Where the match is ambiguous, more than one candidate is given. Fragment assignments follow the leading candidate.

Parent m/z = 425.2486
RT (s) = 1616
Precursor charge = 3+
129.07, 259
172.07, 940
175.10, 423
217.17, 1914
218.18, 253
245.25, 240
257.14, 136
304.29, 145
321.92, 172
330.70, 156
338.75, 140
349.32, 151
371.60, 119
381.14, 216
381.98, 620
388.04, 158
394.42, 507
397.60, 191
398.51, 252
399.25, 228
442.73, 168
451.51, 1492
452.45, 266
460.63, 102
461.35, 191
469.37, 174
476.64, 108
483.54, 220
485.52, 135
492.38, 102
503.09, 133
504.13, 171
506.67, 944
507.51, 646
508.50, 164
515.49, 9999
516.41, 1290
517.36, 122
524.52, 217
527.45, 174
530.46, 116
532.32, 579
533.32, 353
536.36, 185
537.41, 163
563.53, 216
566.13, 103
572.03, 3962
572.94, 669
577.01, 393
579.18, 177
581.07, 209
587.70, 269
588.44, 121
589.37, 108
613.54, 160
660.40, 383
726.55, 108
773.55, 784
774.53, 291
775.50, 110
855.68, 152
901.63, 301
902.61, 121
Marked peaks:
175.10: y1
532.32: y4
660.40: y5
773.55: y6
901.63: y7
451.51: y7++
515.49: y8++
572.03: y9++
245.25: b2
399.25: y3-H2O
506.67: y8-H2O++
217.17: a2
774.53: y6 iso1
902.61: y7 iso1
Best hit: MIKKIQDLER (99%)
Mods: none
Calculated mass: 1272.7224 Da
Precursor error: +1.2 ppm
Bonds covered: 7 of 9
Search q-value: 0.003
Measured neutral mass: 1272.724 Da
Residues whose order the peaks leave open: D7-E9

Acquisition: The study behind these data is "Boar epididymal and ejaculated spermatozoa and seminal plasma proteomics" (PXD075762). The biological source of the sample is Sus scrofa domesticus. The study characterises the proteomes of boar epididymal spermatozoa, ejaculated spermatozoa and seminal plasma to identify seminal plasma proteins bound to ejaculated sperm. Pooled samples from several boars were separated by SDS-PAGE into 20 gel bands each, and each band was analysed by nanoLC-MS/MS, in technical triplicate for the sperm samples. The sample: strain: Pietrain; material: ejaculated spermatozoa; health: mature fertile; fraction: gel band 3; extract: SDS extraction, SDS-PAGE in-gel tryptic digest. enzyme=trypsin. These are CID spectra acquired on LTQ Orbitrap Velos. MS2 resolution: low (0.5 m/z tolerance).